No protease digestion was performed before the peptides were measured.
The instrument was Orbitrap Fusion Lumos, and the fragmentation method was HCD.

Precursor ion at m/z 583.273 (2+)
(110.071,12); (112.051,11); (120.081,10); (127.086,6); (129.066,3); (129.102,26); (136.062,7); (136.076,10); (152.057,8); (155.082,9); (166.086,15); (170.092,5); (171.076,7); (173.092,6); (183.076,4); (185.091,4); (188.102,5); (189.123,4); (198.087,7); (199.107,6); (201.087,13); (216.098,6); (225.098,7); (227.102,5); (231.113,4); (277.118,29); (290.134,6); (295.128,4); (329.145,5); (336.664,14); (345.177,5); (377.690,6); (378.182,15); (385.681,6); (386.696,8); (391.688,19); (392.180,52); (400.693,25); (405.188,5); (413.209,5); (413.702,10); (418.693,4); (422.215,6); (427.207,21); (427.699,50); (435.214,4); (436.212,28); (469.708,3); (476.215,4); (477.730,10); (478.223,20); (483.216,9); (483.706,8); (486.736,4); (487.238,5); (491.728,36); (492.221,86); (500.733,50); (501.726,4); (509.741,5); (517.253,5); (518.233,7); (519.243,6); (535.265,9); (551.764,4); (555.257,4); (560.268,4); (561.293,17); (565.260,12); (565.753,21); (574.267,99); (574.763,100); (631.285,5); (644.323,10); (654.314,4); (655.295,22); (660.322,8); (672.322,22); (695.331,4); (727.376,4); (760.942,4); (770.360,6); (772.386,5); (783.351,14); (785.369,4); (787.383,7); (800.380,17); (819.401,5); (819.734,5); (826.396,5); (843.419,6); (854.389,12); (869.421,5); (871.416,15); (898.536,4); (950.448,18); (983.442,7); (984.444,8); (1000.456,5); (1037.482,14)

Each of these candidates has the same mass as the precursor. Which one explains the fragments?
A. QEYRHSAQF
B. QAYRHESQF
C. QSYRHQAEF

The answer is QSYRHQAEF, option C. Matched b and y ions per candidate: 5 for A, 6 for B and 17 for C.

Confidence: 0.99
What each peak is: 574.763 (prec-NH3 2+); 574.267 (prec-H2O 2+); 492.221 (b8-NH3 2+); 392.180 (b6-NH3 2+); 500.733 (b8 2+); 427.699 (b7-NH3 2+); 491.728 (b8-H2O 2+); 277.118 (y2-H2O); 436.212 (b7 2+); 400.693 (b6 2+); 672.322 (b5); 655.295 (b5-NH3); 427.207 (b7-H2O 2+); 391.688 (b6-H2O 2+); 950.448 (y7); 800.380 (b6); 166.086 (y1); 871.416 (b7); 336.664 (b5 2+); 1037.482 (y8); 783.351 (b6-NH3); 201.087 (int(AE)); 110.071 (imm(H)); 854.389 (b7-NH3); 644.323 (a5); 120.081 (imm(F)); 136.076 (imm(Y)); 535.265 (b4); 518.233 (b4-NH3); 198.087 (b2-H2O); 787.383 (y6); 173.092 (int(AE-CO)); 385.681 (y6-NH3 2+); 843.419 (a7); 770.360 (y6-NH3); 216.098 (b2); 519.243 (y8 2+); 517.253 (b4-H2O); 631.285 (y5); 329.145 (int(QAE)); 772.386 (a6); 1000.456 (b8); 188.102 (a2); 295.128 (y2); 476.215 (y4-H2O); 183.076 (int(AE-H2O)); 654.314 (b5-H2O)